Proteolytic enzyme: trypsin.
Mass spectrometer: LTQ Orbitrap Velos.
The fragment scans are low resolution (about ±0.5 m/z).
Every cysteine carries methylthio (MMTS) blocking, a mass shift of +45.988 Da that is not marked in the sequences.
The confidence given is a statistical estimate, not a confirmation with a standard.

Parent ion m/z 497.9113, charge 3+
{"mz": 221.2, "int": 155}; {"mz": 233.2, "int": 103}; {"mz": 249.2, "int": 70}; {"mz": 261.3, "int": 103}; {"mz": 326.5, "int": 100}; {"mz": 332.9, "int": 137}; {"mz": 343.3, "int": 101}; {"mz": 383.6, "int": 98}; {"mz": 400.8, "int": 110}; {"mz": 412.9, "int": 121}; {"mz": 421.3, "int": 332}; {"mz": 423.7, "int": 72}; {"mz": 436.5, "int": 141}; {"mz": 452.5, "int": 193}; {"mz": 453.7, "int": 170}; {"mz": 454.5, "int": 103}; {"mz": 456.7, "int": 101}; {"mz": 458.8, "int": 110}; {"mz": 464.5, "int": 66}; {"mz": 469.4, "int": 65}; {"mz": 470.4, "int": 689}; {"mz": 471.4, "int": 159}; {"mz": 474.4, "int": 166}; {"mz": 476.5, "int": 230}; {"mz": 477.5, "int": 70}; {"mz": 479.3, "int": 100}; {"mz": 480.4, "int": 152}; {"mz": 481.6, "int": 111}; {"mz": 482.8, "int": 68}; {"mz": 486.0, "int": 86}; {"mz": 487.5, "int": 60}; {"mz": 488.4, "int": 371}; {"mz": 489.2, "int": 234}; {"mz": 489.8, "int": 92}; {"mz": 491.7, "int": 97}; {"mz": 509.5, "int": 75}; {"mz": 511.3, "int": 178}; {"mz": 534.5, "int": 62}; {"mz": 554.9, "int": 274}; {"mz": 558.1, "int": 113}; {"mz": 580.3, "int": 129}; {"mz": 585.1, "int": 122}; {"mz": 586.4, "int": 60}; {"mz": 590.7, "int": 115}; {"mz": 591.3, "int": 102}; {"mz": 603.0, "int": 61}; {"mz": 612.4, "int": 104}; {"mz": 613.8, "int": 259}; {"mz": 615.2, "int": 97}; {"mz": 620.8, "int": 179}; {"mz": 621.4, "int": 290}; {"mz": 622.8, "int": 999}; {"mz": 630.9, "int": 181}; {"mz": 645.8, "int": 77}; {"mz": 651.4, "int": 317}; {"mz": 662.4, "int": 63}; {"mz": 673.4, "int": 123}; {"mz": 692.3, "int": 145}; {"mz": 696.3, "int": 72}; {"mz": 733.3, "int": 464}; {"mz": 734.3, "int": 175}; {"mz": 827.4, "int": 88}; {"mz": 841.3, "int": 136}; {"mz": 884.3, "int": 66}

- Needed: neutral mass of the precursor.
  Neutral mass: 1490.712 Da; formula: (m/z − 1.00728) × 3.

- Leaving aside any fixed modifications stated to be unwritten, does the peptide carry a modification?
  Yes, list oxidation on M10.

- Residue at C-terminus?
  Lysine, i.e. K.

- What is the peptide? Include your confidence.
    SPKPVAACAM(ox)PVMK | 0.90
  SPKPVAACAMPVM(ox)K | 0.10

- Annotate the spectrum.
  b7++ (326.5); b8++ (400.8); y7++ (421.3); b9++ (436.5); y8++ (456.7); y4+ (474.4); b6+ (580.3); y5+ (621.4); b7+ (651.4); b13++ (673.4); y6+ (692.3); y7+ (841.3)

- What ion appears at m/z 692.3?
  It is y6+ at m/z 692.3: the last 6 residues (AMPVMK), charge 1+.